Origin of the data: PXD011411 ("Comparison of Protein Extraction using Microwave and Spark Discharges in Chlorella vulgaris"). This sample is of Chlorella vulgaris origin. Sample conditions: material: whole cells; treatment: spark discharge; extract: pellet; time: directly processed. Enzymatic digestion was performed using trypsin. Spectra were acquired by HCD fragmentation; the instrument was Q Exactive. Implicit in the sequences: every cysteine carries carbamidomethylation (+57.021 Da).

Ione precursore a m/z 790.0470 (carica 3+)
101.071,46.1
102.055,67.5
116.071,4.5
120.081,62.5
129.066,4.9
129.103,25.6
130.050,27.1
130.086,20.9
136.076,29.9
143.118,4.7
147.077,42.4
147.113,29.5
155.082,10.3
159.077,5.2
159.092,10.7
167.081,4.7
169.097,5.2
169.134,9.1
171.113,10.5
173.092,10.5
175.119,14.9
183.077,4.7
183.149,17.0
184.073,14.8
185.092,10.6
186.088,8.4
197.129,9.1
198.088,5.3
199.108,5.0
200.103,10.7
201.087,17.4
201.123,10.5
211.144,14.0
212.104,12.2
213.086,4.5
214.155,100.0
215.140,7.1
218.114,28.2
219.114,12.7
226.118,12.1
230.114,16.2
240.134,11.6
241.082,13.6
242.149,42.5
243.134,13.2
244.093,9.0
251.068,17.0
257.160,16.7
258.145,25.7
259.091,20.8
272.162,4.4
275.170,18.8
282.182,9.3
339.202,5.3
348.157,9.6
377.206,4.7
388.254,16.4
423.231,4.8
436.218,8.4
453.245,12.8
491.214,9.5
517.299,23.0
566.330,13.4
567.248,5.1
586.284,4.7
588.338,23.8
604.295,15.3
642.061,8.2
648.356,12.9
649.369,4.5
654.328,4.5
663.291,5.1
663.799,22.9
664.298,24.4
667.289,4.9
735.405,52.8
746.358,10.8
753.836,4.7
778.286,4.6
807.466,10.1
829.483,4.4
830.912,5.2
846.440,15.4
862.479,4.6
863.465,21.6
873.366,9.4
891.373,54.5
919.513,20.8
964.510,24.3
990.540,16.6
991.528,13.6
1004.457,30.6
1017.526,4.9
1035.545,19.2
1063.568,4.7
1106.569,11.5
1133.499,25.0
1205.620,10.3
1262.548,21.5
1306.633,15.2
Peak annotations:
147.113,y1 +K
275.170,y2 +Q
388.254,y3 +L
517.299,y4 +E
588.338,y5 +A
735.405,y6 +F
863.465,y7 +Q
964.510,y8 +T
1035.545,y9 +A
211.144,b2 +LP
604.295,b5 +TYE
891.373,b8 +GN(deam)D
1004.457,b9 +I
1133.499,b10 +E
1262.548,b11 +E
129.103,y1-H2O
130.086,y1-NH3
257.160,y2-H2O
258.145,y2-NH3
846.440,y7-NH3
423.231,y7-H2O^2
1017.526,y9-H2O
586.284,b5-H2O
873.366,b8-H2O
183.149,a2
348.157,internal FAE
491.214,internal PTYE
101.071,imm(Q)
102.055,imm(E)
120.081,imm(F)
136.076,imm(Y)
Top candidate: LPTYEGN(deam)DIEEAATQFAELQK (95%)
Modified residues: deamidation on N7 | Calculated monoisotopic mass: 2367.1118 Da | Mass error: +3.1 ppm | Matched intensity: 47% | Backbone bonds with an ion: 15 of 20 | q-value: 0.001 | Protein: ATP synthase subunit d, mitochondrial (D9Q98_000865, A0A9D4TZU9) | Species: Chlorella vulgaris | Residues whose order the peaks leave open: L1-P2, T3-E5, G6-D8